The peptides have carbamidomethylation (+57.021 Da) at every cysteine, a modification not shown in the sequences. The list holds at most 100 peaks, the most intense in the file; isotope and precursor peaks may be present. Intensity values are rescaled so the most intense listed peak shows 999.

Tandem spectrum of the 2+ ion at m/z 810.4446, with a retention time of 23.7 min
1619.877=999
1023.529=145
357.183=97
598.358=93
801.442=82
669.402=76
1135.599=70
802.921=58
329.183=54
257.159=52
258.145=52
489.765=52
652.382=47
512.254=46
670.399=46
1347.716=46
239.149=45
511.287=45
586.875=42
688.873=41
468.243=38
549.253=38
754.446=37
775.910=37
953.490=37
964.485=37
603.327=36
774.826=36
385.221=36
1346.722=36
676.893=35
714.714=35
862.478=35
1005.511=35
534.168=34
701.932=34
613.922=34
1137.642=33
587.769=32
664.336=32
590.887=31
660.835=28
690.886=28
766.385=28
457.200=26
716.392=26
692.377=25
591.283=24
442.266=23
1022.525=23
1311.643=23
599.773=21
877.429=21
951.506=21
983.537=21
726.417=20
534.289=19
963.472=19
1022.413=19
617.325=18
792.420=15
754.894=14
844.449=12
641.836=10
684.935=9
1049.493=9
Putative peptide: DLQKIAGKYAEQQK
Reliability: probable, 90%
Other possibilities: nothing close
Mods: none | Chemical formula: C71H118N20O23 | Monoisotopic mass: 1618.8679 Da | Bonds covered: 6 of 13 | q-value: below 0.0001 | Taxon: Caulobacter vibrioides | Measured neutral mass: 1618.875 Da | Residues whose order the peaks leave open: D1-Q3, Y9-K14
Labelled peaks:
b3: 357.183
b5: 598.358
parent-18(2+): 801.442
b6: 669.402
y10: 1135.599
a3: 329.183
y2-17: 258.145
b6-17: 652.382
b6+i: 670.399
b4-17: 468.243
y3-18: 385.221
y9-17: 1005.511
y6: 766.385
y9: 1022.525
y7-17: 877.429
y8: 951.506
b7: 726.417

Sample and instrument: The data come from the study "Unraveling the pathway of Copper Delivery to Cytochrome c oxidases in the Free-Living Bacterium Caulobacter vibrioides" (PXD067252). Sample from Caulobacter vibrioides NA1000. The sample: strain: NA1000; material: whole cells. Digestion was done with trypsin. Acquisition was done on timsTOF Pro.